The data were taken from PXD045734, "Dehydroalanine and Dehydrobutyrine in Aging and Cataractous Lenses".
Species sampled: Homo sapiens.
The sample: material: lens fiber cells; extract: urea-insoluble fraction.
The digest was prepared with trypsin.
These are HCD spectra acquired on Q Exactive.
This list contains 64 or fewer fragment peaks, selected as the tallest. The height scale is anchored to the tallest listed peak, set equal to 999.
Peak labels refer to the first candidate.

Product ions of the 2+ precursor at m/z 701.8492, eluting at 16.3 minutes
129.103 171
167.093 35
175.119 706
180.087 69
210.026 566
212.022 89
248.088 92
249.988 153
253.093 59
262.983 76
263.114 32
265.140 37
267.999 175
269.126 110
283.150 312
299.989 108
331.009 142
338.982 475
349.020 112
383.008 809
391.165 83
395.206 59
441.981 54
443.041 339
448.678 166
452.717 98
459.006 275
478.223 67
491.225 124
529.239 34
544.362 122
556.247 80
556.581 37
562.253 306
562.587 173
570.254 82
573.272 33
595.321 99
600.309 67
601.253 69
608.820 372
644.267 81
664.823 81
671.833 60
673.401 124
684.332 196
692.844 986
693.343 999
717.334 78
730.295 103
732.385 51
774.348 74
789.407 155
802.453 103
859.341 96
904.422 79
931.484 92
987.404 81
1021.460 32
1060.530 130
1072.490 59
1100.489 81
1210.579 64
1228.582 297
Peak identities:
175.119 → y1
544.362 → y4
673.401 → y5
802.453 → y6
931.484 → y7
1060.530 → y8
608.820 → y9 2+
601.253 → b4
730.295 → b5
859.341 → b6
987.404 → b7
1100.489 → b8
1228.582 → b9
600.309 → y9-NH3 2+
1210.579 → b9-H2O
1072.490 → a8
692.844 → precursor-H2O 2+
693.343 → precursor-NH3 2+
Sequence: E[+57.0215]REEEEQLKR (confidence 75%); [+57.0215]-EREEEEQLKR (confidence 5%)
Precursor neutral mass: 1401.684 Da